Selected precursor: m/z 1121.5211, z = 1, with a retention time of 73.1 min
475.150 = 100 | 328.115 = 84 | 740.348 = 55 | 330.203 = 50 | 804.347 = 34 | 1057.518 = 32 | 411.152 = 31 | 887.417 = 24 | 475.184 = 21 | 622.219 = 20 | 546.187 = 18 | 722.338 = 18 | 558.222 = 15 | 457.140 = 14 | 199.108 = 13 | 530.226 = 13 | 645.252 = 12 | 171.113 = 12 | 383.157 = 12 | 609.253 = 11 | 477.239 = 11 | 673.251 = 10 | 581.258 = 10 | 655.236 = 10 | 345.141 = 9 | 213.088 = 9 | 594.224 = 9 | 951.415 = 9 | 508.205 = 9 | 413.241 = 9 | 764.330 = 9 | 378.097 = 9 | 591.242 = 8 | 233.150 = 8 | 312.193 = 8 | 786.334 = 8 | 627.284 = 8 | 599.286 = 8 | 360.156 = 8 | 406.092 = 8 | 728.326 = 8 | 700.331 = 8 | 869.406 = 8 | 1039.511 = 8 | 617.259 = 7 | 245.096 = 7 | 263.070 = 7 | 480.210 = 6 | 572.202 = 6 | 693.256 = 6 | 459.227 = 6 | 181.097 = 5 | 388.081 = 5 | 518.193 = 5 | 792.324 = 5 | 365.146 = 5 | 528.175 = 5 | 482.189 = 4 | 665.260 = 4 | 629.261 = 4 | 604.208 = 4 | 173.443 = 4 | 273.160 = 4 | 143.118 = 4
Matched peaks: 233.150 = y_2 +TL; 330.203 = y_3 +P; 477.239 = y_4 +M[+15.9949]; 804.347 = y_7 +PDD; 951.415 = y_8 +F; 171.113 = b_2 +AV; 792.324 = b_7; 312.193 = y_3-18; 413.241 = y_4-64; 459.227 = y_4-18; 740.348 = y_7-64; 786.334 = y_7-18; 887.417 = y_8-64; 627.284 = b_6-18; 728.326 = b_7-64; 143.118 = a_2; 764.330 = a_7; 1057.518 = precursor-64
Proposed peptides:
1. AVFPDDM[+15.9949]PTL (0.99)
Elemental formula: C50H76N10O17S | Theoretical neutral mass: 1120.5111 Da | Precursor error: +2.5 ppm | Bond coverage: 5 of 9 | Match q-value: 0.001 | Protein: Histone-lysine N-methyltransferase 2A (KMT2A, Q03164) | Measured neutral mass: 1120.514 Da

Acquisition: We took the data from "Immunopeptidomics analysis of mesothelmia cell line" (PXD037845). Organism of origin: Homo sapiens. The spectra come from peptides that were not subjected to protease digestion. The instrument used was Orbitrap Fusion.